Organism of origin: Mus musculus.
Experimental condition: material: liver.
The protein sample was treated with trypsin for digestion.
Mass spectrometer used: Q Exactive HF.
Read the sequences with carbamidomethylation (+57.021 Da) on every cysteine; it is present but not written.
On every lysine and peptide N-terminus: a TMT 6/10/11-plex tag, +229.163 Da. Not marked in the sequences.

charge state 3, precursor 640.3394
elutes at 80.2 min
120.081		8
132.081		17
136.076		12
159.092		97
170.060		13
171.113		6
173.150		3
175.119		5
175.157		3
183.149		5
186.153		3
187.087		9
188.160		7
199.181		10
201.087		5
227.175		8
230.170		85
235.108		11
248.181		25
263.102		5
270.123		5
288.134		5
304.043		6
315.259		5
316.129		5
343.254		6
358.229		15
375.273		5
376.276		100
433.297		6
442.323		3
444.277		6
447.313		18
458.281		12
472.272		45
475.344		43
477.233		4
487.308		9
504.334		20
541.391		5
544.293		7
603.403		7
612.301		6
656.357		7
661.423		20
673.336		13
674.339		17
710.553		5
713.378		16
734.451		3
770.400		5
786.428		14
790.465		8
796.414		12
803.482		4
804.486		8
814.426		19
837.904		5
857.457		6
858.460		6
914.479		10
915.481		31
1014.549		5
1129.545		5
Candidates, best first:
1) QNPSGTWEEWVK [0.99]
Modifications: only the fixed ones; Elemental formula: C82[13C]8H133N19[15N]2O25; Calculated monoisotopic mass: 1917.9991 Da; Precursor mass error: -1.4 ppm; Share of listed intensity explained: 57%; Cleavages seen: 9 of 11; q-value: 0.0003; Source protein: Aldehyde oxidase 3 (Aox3, G3X982); Species: Mus musculus; Neutral mass: 1917.996 Da
Matched peaks:
120.081		8 ?
132.081		17 ?
136.076		12 ?
159.092		97 immonium W
170.060		13 ?
171.113		6 ?
173.150		3 ?
175.119		5 ?
175.157		3 ?
183.149		5 ?
186.153		3 ?
187.087		9 ?
188.160		7 ?
199.181		10 ?
201.087		5 ?
227.175		8 ?
230.170		85 whole tag
235.108		11 ?
248.181		25 ?
263.102		5 ?
270.123		5 int TW-H2O
288.134		5 int TW
304.043		6 ?
315.259		5 ?
316.129		5 int WE
343.254		6 ?
358.229		15 b(1)
375.273		5 ?
376.276		100 y(1)
433.297		6 ?
442.323		3 ?
444.277		6 a(2)
447.313		18 ?
458.281		12 ?
472.272		45 b(2)
475.344		43 y(2)
477.233		4 ?
487.308		9 ?
504.334		20 ?
541.391		5 ?
544.293		7 y(6)-H2O²⁺
603.403		7 ?
612.301		6 ?
656.357		7 b(4)
661.423		20 y(3)
673.336		13 ?
674.339		17 ?
710.553		5 ?
713.378		16 b(5)
734.451		3 ?
770.400		5 ?
786.428		14 a(6)
790.465		8 y(4)
796.414		12 b(6)-H2O
803.482		4 ?
804.486		8 ?
814.426		19 b(6)
837.904		5 ?
857.457		6 ?
858.460		6 ?
914.479		10 ?
915.481		31 ?
1014.549		5 ?
1129.545		5 b(8)
Another precursor seems to contribute: ANEELAGVVAEVQK/3 at m/z 639.03, with y(2) 504.33, y(3) 603.40, b(4) 673.34, y(5) 803.48, b(6) 857.46, b(7) 914.48